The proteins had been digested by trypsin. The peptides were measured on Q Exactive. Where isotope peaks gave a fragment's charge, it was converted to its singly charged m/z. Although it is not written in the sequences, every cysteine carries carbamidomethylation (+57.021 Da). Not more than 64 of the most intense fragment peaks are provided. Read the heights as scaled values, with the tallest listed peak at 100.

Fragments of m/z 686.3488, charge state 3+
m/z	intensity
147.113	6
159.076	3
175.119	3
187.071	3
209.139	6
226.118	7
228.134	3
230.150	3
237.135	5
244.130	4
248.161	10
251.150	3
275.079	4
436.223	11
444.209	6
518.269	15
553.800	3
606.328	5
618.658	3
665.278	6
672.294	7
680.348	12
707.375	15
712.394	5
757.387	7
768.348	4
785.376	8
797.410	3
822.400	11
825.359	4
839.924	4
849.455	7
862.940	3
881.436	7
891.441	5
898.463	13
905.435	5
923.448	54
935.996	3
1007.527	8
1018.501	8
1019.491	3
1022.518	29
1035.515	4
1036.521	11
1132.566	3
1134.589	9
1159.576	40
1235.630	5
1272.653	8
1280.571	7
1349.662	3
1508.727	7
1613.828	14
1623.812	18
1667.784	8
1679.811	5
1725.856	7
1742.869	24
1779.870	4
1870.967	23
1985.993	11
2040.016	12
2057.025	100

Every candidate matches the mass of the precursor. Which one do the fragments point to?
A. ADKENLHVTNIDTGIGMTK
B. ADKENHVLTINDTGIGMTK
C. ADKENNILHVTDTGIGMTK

Choice C (ADKENNILHVTDTGIGMTK). How many b and y ions match? 17 for A, 17 for B and 27 for C.

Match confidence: 99%
Fragment annotation:
y1: 147.113
y2: 248.161
y4: 436.223
y6: 606.328
y7: 707.375
y8: 822.400
y9: 923.448
y10: 1022.518
y11: 1159.576
y12: 1272.653
y15: 1613.828
y16: 1742.869
y17: 1870.967
y17++: 935.996
y18: 1985.993
b2: 187.071
b4: 444.209
b6: 672.294
b7: 785.376
b8: 898.463
b9: 1035.515
b9++: 518.269
b10: 1134.589
b11: 1235.630
b14: 1508.727
b16++: 839.924
b17++: 905.435
y2-H2O: 230.150
y16-NH3: 1725.856
y16-H2O++: 862.940
b7-NH3: 768.348
b8-NH3: 881.436
b9-NH3: 1018.501
a2: 159.076
a7: 757.387
a9: 1007.527
precursor-H2O+++: 680.348
precursor: 2057.025
int. HV-CO: 209.139
int. NI: 228.134
int. HV: 237.135
int. DK: 244.130
int. LH: 251.150